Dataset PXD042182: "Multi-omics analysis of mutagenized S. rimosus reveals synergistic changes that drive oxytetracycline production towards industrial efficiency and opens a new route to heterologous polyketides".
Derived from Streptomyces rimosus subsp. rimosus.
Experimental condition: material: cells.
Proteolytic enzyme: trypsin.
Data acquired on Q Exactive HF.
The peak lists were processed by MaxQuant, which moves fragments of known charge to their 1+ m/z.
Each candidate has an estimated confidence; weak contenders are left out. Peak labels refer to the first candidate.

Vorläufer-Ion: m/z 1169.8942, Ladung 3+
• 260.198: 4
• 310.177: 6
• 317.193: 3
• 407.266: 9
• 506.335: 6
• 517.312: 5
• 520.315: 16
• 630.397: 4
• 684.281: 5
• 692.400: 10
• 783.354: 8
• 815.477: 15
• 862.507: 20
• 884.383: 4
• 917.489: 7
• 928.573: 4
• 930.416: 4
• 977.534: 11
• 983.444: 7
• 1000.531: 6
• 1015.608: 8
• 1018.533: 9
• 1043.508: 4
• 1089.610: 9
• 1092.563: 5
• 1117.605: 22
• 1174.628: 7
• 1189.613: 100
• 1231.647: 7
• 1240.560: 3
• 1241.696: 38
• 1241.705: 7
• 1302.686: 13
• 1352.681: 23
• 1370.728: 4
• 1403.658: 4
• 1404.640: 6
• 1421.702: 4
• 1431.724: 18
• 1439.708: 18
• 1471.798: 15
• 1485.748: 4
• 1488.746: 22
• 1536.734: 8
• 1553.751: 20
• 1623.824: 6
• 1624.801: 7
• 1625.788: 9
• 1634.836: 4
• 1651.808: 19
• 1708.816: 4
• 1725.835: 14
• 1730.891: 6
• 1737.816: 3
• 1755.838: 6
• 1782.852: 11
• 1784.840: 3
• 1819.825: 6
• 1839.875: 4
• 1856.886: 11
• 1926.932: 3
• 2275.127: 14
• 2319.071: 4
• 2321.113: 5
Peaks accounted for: 260.198 = y2 +LK, 407.266 = y3 +F, 506.335 = y4 +V, 692.400 = y6 +GE, 862.507 = y8 +GL, 977.534 = y9 +D, 1092.563 = y10 +D, 1189.613 = y11 +P, 1352.681 = y12 +Y, 1439.708 = y13 +S, 1553.751 = y14 +N, 1624.801 = y15 +A, 1725.835 = y16 +T, 1856.886 = y17 +M, 917.489 = b9, 1018.533 = b10 +T, 1117.605 = b11 +V, 1174.628 = b12 +G, 1231.647 = b13 +G, 1302.686 = b14 +A, 1431.724 = b15 +E, 1488.746 = b16 +G, 1651.808 = b17 +Y, 1782.852 = b18 +M, 2319.071 = b23, 1421.702 = y13-H2O, 1536.734 = y14-NH3, 1708.816 = y16-NH3, 1404.640 = y27-NH3 2+, 1000.531 = b10-H2O, 1089.610 = a11, 1623.824 = a17
Ranking:
1) GRPGITTSFTVGGAEGYMTANSYPDDGLGEVFLK | 99%
Modified residues: none | Molecular formula: C155H235N39O52S | Monoisotopic mass: 3506.6664 Da | Error: -1.6 ppm | Explained intensity: 66% | Bond coverage: 22 of 33 | Source protein: Vitamin B12-dependent ribonucleotide reductase (nrdJ, A0ABY3YX39) | Residues: 739-772 | Organism: Streptomyces rimosus | Measured neutral mass: 3506.661 Da